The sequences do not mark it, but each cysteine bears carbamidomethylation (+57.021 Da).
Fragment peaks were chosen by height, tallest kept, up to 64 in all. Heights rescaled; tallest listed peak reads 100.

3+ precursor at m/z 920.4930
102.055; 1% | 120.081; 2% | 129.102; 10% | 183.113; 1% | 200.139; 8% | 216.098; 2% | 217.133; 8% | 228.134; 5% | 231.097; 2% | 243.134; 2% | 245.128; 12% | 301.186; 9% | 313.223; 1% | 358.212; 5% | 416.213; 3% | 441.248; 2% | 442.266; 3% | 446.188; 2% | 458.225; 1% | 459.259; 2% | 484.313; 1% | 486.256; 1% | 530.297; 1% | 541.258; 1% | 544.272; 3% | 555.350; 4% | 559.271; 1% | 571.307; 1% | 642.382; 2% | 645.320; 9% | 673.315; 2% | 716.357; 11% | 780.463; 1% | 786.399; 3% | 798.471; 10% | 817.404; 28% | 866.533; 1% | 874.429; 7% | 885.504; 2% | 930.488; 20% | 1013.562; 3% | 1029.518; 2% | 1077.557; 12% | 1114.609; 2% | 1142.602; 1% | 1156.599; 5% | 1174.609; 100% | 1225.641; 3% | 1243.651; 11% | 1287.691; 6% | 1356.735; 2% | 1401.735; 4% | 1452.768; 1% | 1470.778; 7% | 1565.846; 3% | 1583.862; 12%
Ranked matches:
1) AKIELSGVSQTEINLPFITATQDGPK at M+2 | 99%
PTMs: none; Molecular formula: C122H201N31O41; Matched intensity: 94%; Bond coverage: 21 of 25; Neutral mass: 2758.457 Da (M+2 peak); Stretches of unproven order: A1-K2, G7-V8, G24-K26
Marked peaks:
102.055	immonium E
120.081	immonium F
129.102	y1-H2O
183.113	b2-NH3
200.139	b2
216.098	int. SQ
217.133	int. PF-CO
228.134	int. IN
231.097	int. TE
243.134	int. IE
245.128	int. PF
301.186	y3
313.223	b3
358.212	int. LPF
416.213	y4
442.266	b4
446.188	int. SQTE
458.225	int. TEIN
459.259	int. PFIT
484.313	int. KIEL
530.297	int. PFITA
544.272	y5
555.350	b5
642.382	b6
645.320	y6
716.357	y7
780.463	b8-H2O
798.471	b8
817.404	y8
885.504	b9
930.488	y9
1013.562	b10
1077.557	y10
1114.609	b11
1156.599	y11-H2O
1174.609	y11
1225.641	b12-H2O
1243.651	b12
1287.691	y12
1356.735	b13
1401.735	y13
1452.768	b14-H2O
1470.778	b14
1565.846	b15-H2O
1583.862	b15

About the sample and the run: Species of origin: Synechocystis sp. PCC 6803. Sample details: strain: PCC 6803 wild type; material: cells; genotype: wild type carrying rhamnose-inducible FLAG-tagged protein plasmid; medium: CD medium, high-density cultivation; time: 24 h after rhamnose induction; extract: anti-FLAG co-immunoprecipitation eluate. The digestion used trypsin. Spectra from Q Exactive HF. Note that fragments of known charge are reported as if singly charged.